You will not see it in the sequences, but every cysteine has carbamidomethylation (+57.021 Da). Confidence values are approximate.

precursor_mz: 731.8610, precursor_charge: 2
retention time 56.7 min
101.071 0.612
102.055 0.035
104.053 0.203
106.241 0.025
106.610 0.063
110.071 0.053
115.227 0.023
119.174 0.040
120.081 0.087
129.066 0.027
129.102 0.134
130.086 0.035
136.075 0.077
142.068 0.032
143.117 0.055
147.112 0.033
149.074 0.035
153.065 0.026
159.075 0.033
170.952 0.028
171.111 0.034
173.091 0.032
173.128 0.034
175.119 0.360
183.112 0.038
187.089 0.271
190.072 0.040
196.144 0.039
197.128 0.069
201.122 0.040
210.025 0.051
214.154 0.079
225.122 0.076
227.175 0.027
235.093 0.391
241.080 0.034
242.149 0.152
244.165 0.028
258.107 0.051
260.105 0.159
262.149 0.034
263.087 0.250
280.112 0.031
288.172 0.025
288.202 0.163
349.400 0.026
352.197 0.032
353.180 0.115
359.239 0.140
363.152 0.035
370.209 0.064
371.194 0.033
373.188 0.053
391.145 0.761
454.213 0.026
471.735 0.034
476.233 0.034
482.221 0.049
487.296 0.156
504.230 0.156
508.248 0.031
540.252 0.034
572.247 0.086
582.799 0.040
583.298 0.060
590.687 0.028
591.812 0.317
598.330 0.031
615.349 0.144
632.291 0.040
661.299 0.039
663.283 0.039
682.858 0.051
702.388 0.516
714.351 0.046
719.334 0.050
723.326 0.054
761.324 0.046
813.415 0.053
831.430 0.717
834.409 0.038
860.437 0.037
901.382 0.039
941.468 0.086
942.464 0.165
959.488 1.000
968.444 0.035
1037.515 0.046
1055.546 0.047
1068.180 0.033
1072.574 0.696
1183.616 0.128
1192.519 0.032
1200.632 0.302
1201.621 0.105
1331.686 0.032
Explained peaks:
y1 +R: 175.12
y2 +L: 288.20
y3 +A: 359.24
y4 +Q: 487.30
y5 +Q: 615.35
y6 +S: 702.39
y7 +E: 831.43
y8 +Q: 959.49
y9 +L: 1072.57
y10 +Q: 1200.63
b2 +MM: 263.09
b3 +Q: 391.15
b4 +L: 504.23
b5 +Q: 632.29
b6 +E: 761.32
y5-NH3: 598.33
y7-H2O: 813.42
y8-H2O: 941.47
y8-NH3: 942.46
y8-NH3 2+: 471.74
y9-NH3: 1055.55
y10-NH3: 1183.62
y10-H2O 2+: 591.81
a2: 235.09
a3: 363.15
a4: 476.23
internal QL-CO: 214.15
internal QL: 242.15
internal QE: 258.11
internal MQ: 260.11
internal LQE-H2O: 353.18
internal QLQ: 370.21
internal LQE: 371.19
internal MQL: 373.19
imm. Q: 101.07
imm. E: 102.06
imm. M: 104.05
Sequence: MMQLQESQQALR
Chance of being right: 99%
Alternative assignments: none
Mods: none
Explained intensity: 75%
Bonds covered: 10 of 11
Protein match: Uncharacterized protein (AXG93_3217s1250, A0A176VWC8)
Residues whose order the peaks leave open: none

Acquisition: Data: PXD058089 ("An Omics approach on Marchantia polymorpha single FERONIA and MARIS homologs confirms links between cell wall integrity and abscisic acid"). Organism of origin: Marchantia polymorpha. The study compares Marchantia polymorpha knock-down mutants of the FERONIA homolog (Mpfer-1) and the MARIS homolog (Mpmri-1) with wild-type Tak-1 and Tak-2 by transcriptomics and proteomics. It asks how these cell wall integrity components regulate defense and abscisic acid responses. The sample: run type: fraction series; material: thallus with rhizoids; pooled conditions: Tak-1, Tak-2, Mpfer-1, Mpmri-1; extract: strong cation exchange fractionation; fraction: SCX fraction 7. The proteins were cleaved with trypsin. Acquired on Q Exactive Plus with HCD.